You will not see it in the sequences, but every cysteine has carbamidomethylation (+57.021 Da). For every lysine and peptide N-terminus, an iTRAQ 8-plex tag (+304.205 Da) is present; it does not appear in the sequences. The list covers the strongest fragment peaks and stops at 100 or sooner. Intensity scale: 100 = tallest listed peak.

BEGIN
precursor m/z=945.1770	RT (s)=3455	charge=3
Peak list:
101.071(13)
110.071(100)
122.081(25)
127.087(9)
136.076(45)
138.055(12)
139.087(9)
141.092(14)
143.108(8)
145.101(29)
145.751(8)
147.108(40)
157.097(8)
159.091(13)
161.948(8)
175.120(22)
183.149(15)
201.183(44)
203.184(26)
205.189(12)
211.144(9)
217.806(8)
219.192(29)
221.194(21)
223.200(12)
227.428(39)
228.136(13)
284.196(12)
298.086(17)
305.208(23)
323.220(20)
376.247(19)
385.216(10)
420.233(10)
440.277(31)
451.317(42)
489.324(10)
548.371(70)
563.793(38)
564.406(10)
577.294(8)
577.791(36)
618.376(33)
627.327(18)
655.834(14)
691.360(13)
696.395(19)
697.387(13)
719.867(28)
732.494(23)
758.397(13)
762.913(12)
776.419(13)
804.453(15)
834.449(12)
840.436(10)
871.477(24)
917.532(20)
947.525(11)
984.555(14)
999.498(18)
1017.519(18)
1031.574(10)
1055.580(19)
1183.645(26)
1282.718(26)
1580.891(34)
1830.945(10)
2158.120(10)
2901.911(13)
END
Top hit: YLN(deam)SFSHVGAGIVQAINQVVQGAR (good, 95%)
Theoretical neutral mass: 2832.5189 Da; Error: -3.4 ppm; Matched intensity: 38%; Cleavages seen: 13 of 23; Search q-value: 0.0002; Protein: Collagen alpha-2(VI) chain (COL6A2, A0A8C2NYL9); Protein positions: 918-941; Species: Capra hircus; Measured neutral mass: 2832.509 Da; Residues the ladder does not order: Y1-N3, S4-S6, N17-A23
Assigned peaks: 101.071 = immonium Q, 110.071 = immonium H, 136.076 = immonium Y, 175.120 = y1, 228.136 = internal VGA, 440.277 = a1, 577.791 = b7++, 627.327 = b8++, 655.834 = b9++, 691.360 = b10++, 696.395 = b3, 719.867 = b11++, 776.419 = b12++, 871.477 = y8, 984.555 = y9, 999.498 = b6-H2O, 1017.519 = b6, 1055.580 = y10, 1183.645 = y11, 1282.718 = y12, 1580.891 = y16

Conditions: Species sampled: Capra hircus. The sample: strain: Anhui white goat; material: ovary; itraq mix: prepubertal and pubertal ovaries. Proteolysis: trypsin. Recorded on Q Exactive HF.